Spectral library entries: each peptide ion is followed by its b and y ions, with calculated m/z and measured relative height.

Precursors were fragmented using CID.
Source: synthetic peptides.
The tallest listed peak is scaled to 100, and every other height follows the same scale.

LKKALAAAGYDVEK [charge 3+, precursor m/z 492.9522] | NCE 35
(185.644,3) [b3++];
(242.186,4) [b2];
(276.155,3) [y2];
(277.705,1) [b5++];
(313.223,10) [b6++];
(327.161,7) [y5++];
(348.742,24) [b7++];
(355.671,3) [y6++];
(370.281,22) [b3];
(375.224,15) [y3];
(384.261,29) [b8++];
(391.190,17) [y7++];
(412.771,11) [b9++];
(426.709,8) [y8++];
(441.318,18) [b4];
(462.227,5) [y9++];
(551.816,9) [b11++];
(554.402,7) [b5];
(601.351,4) [b12++];
(618.335,22) [y12++];
(625.440,23) [b6];
(653.314,24) [y5];
(665.872,14) [b13++];
(682.383,24) [y13++];
(696.477,18) [b7];
(710.336,100) [y6];
(767.514,5) [b8];
(781.373,35) [y7];
(824.535,2) [b9];
(852.410,8) [y8];
(923.447,1) [y9]

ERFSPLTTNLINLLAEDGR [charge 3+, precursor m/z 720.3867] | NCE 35
(232.140,8) [y2];
(347.167,16) [y3];
(444.233,3) [y8++];
(466.745,1) [b8++];
(476.210,45) [y4];
(500.775,5) [y9++];
(520.251,3) [b4];
(523.767,8) [b9++];
(547.247,80) [y5];
(557.317,2) [y10++];
(580.309,31) [b10++];
(614.338,4) [y11++];
(636.851,41) [b11++];
(660.331,48) [y6];
(664.862,2) [y12++];
(693.872,11) [b12++];
(730.388,3) [b6];
(750.414,83) [b13++];
(773.415,11) [y7];
(806.956,100) [b14++];
(820.454,2) [y15++];
(831.436,3) [b7];
(842.475,28) [b15++];
(887.458,44) [y8];
(906.996,42) [b16++];
(932.484,2) [b8];
(964.510,24) [b17++];
(993.021,6) [b18++];
(1000.542,22) [y9];
(1046.526,4) [b9];
(1113.626,3) [y10];
(1159.611,8) [b10];
(1227.669,1) [y11];
(1272.695,4) [b11]

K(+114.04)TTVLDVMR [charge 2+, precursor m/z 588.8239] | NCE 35
(175.119,3) [y1];
(306.159,13) [y2];
(344.193,22) [b2];
(405.228,33) [y3];
(445.241,13) [b3];
(520.255,29) [y4];
(544.309,25) [b4];
(633.339,52) [y5];
(657.393,13) [b5];
(732.407,31) [y6];
(772.420,18) [b6];
(833.455,100) [y7];
(871.488,8) [b7];
(934.503,18) [y8];
(1002.529,6) [b8]

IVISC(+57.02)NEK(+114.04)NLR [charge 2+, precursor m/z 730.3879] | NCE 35
(213.160,5) [b2];
(288.203,4) [y2];
(326.244,3) [b3];
(402.246,11) [y3];
(413.276,4) [b4];
(524.254,9) [y7++];
(529.769,1) [b8++];
(567.770,36) [y8++];
(573.307,5) [b5];
(586.790,3) [b9++];
(624.312,100) [y9++];
(643.332,1) [b10++];
(644.384,16) [y4];
(673.846,45) [y10++];
(687.349,8) [b6];
(773.426,7) [y5];
(816.392,3) [b7];
(887.469,16) [y6];
(1047.500,19) [y7];
(1058.530,5) [b8];
(1134.532,38) [y8];
(1172.573,3) [b9];
(1247.616,12) [y9];
(1285.657,6) [b10]